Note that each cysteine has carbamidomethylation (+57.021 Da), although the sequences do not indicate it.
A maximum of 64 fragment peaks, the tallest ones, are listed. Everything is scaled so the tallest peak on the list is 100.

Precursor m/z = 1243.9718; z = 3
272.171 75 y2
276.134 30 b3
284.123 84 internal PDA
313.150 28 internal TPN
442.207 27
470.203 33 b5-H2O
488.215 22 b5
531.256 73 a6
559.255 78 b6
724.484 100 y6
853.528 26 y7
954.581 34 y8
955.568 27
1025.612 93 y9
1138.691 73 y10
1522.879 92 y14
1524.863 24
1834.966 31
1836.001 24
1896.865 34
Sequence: AGFPDAPLTVDETHVDETPNTPSTVIATEPVKKPR
Estimated probability: 90%
Chemical formula: C164H261N43O56; Theoretical neutral mass: 3728.8897 Da; Error: +1.0 ppm; Intensity explained: 83%; Bonds covered: 10 of 34; Neutral mass: 3728.894 Da

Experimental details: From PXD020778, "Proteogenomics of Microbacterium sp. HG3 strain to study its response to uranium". The sample was prepared from Microbacterium sp. Experimental condition: strain: HG3. Proteolysis was carried out with trypsin. Data were collected on Q Exactive HF.